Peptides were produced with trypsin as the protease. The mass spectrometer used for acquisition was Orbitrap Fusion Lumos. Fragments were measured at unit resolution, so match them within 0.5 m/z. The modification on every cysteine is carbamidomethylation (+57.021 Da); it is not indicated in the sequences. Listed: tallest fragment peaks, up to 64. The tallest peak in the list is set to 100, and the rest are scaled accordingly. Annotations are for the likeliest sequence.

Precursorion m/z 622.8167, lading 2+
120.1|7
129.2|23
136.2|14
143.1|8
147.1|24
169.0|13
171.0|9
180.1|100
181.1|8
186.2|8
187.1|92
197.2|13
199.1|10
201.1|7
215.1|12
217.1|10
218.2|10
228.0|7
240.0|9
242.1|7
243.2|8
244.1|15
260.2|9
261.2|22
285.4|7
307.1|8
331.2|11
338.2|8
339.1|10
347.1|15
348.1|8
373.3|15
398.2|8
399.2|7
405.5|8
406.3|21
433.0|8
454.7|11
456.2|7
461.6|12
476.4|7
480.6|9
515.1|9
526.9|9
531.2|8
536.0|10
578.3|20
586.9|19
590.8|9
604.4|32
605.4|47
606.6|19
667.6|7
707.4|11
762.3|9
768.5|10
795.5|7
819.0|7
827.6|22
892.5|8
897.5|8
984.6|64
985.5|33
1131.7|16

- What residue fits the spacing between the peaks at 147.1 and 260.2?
  Between the peaks lies a gap of 113.1, matching leucine or isoleucine (L/I), for which the residue mass is 113.1.

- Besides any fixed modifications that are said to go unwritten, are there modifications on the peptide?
  Yes, this peptide carries oxidation on M2.

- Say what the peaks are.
  147.1 is y1 +K, 260.2 is y2 +I, 373.3 is y3 +L, 667.6 is y5 +YM, 768.5 is y6 +T, 897.5 is y7 +E, 984.6 is y8 +S, 1131.7 is y9 +M(ox), 261.2 is b2 +IM(ox), 578.3 is b5 +SET, 129.2 is y1-H2O, 242.1 is y2-H2O, 243.2 is b2-H2O or y2-NH3, 136.2 is imm(Y)

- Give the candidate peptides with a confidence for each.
  * IM(ox)SETYMLIK [almost certain, 99%]

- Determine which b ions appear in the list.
  b2 and b5.

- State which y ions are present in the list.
  y1, y2, y3, y5, y6, y7, y8 and y9.

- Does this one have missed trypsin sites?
  None.